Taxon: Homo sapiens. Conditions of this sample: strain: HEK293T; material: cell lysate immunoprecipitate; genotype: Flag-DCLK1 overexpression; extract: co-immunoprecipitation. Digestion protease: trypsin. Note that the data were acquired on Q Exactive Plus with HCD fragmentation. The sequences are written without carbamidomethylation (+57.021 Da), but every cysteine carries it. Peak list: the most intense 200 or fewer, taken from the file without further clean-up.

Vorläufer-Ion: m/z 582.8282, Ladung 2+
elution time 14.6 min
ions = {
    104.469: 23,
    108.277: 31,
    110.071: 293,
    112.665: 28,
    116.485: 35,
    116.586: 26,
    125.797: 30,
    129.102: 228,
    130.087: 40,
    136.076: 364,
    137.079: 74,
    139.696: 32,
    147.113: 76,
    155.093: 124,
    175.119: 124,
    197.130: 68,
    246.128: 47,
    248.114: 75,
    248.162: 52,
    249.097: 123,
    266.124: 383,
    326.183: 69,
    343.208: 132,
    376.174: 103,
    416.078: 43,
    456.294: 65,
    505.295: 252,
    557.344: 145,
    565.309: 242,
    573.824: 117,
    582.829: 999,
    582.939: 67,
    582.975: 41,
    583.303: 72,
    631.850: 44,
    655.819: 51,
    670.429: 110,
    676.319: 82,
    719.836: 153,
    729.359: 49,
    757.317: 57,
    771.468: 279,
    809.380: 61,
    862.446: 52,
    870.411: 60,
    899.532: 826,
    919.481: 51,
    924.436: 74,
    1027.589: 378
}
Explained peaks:
110.071,immonium H
175.119,y(1)
248.114,b(2)-H2O
249.097,b(2)-NH3
266.124,b(2)
326.183,y(3)-NH3
343.208,y(3)
376.174,b(3)-H2O
456.294,y(4)
505.295,y(9)-H2O^2
557.344,y(5)
573.824,p-H2O^2
582.829,p^2
670.429,y(6)
771.468,y(7)
899.532,y(8)
1027.589,y(9)
Call: HQQTITIPAR (prob. 99%)
Calculated mass: 1163.6411 Da | Protein match: Complement C3 (C3, Q2UVX4) | Residues: 881-890 | Precursor neutral mass: 1163.642 Da | Order taken from the database: P8-A9